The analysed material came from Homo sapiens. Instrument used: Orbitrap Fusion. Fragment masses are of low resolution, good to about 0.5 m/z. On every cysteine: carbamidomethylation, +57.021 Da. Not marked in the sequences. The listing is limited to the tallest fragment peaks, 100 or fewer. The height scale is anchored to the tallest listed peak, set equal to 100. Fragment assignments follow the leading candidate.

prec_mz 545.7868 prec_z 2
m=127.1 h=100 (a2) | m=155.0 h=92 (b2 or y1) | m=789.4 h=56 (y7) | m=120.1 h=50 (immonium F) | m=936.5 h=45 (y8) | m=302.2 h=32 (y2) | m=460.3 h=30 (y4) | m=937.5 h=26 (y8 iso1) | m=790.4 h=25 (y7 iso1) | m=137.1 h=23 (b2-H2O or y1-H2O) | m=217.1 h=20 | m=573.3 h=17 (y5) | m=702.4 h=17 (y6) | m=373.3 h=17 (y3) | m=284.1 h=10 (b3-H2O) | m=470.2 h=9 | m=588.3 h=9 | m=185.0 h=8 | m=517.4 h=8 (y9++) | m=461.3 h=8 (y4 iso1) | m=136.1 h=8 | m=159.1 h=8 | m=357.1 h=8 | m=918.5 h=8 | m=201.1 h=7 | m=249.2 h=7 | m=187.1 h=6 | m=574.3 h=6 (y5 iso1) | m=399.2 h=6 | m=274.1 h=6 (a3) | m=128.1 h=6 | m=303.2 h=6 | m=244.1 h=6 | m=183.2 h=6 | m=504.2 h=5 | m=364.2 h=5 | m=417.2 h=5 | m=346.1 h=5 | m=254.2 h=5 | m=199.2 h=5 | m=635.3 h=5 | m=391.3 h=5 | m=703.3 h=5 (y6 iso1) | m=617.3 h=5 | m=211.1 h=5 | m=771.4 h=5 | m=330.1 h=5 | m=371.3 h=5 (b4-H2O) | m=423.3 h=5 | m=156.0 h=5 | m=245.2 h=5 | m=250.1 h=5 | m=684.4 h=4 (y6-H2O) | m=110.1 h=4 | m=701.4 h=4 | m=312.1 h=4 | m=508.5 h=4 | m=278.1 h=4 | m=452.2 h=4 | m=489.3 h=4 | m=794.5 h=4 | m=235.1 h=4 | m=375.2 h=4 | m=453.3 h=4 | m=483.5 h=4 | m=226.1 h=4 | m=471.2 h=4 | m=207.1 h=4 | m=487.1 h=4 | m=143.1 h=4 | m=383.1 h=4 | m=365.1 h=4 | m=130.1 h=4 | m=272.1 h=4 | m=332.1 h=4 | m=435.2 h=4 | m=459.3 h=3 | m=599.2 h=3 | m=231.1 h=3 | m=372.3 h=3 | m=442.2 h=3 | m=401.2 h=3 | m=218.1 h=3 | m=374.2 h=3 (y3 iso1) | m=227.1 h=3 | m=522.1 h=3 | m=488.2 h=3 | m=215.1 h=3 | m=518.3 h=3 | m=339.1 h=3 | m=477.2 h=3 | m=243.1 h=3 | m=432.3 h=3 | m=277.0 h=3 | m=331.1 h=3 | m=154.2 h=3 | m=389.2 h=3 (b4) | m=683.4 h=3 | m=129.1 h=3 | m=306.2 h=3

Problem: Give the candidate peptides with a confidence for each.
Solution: GPFSEISAFK(+8.01)
ID confidence: secure, 99%

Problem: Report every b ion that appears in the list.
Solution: b4.

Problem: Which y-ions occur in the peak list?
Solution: y2, y3, y4, y5, y6, y7, y8 and y9.